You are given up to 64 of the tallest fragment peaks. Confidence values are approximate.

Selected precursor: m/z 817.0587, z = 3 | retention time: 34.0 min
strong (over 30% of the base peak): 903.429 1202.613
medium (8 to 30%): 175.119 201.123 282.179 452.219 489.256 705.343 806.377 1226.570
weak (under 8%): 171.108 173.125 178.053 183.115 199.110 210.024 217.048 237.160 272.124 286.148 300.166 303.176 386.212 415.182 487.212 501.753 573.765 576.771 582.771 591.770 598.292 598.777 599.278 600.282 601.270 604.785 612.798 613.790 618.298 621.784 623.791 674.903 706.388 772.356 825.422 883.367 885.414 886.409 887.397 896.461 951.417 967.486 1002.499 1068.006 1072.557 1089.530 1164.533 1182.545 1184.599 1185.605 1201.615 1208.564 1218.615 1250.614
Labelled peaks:
175.119: y1 +R
386.212: y4 +GGP
598.292: y6 +PD
825.422: y8 +QV
896.461: y9 +A
967.486: y10 +A
487.212: b5
883.367: b9
1182.545: b12 +PTT
1250.614: y14-NH3
1164.533: b12-H2O
Ranked matches:
1. AGTQEPSPDPTTASAAAAQVPDGGPR | strong
Formula: C101H161N31O40; Share of listed intensity explained: 9%; Bonds covered: 9 of 25; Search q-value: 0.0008

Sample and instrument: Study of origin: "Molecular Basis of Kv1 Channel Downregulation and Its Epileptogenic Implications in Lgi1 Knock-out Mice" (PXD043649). The sample under study is from Mus musculus. Sample details: extract: anti-Kv1.2 immunoprecipitate (CHAPS-solubilised). Proteolysis: trypsin. Instrument: Q Exactive.